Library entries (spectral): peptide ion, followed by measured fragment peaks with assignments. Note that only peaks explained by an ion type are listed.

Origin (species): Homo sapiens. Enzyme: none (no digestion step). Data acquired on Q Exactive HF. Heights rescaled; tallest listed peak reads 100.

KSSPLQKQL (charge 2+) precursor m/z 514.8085
84.04 / 16 Q-NH3 immonium
84.08 / 100 K-NH3 immonium
86.10 / 21 L/I immonium
101.07 / 25 Q immonium
132.10 / 6 y1
216.13 / 10 b2
242.15 / 23 y2-H2O
243.13 / 31 y2-NH3
260.16 / 15 y2
285.16 / 3 b3-H2O
303.17 / 8 b3
339.20 / 9 int(PLQ)
388.26 / 15 y3
426.24 / 4 int(SPLQ)
440.26 / 4 b8-H2O^2
467.30 / 10 int(PLQK)
595.35 / 4 int(PLQKQ)
623.35 / 3 b6-H2O
624.34 / 5 b6-NH3
641.36 / 13 b6
726.45 / 21 y6
769.46 / 40 b7
813.48 / 6 y7
883.49 / 4 y8-NH3
897.51 / 4 b8
900.51 / 13 y8
P(correct): 99%

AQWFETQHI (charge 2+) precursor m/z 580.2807
84.04 / 8 E-H2O immonium
102.06 / 11 E immonium
120.08 / 52 F immonium
159.09 / 45 W immonium
172.11 / 8 a2
183.08 / 74 b2-NH3
200.10 / 100 b2
269.16 / 78 y2
277.12 / 9 int(FE)
367.17 / 5 int(TQH)
369.16 / 12 b3-NH3
379.21 / 7 y3-H2O
380.19 / 9 y3-NH3
386.18 / 14 b3
498.27 / 30 y4
609.30 / 23 y5-H2O
627.31 / 33 y5
774.37 / 54 y6
960.45 / 76 y7
P(correct): 99%

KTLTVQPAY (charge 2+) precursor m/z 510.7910
72.08 / 32 V immonium
74.06 / 6 T immonium
84.04 / 21 Q-NH3 immonium
84.08 / 51 K-NH3 immonium
86.10 / 48 L/I immonium
101.07 / 21 Q immonium
136.08 / 41 Y immonium
141.10 / 25 int(PA-CO)
169.10 / 48 int(PA)
173.13 / 7 int(TV-CO)
182.08 / 61 y1
201.12 / 8 int(TV)
212.14 / 5 b2-H2O
228.13 / 7 int(VQ)
253.12 / 19 y2
329.18 / 5 int(TVQ)
336.21 / 5 b6^2
350.17 / 64 y3
384.73 / 5 b7^2
426.27 / 6 b4-H2O
442.27 / 5 int(LTVQ)
444.28 / 6 b4
460.22 / 8 y4-H2O
525.34 / 13 b5-H2O
543.35 / 33 b5
653.40 / 12 b6-H2O
654.38 / 10 b6-NH3
671.41 / 100 b6
839.50 / 14 b8
P(correct): 99%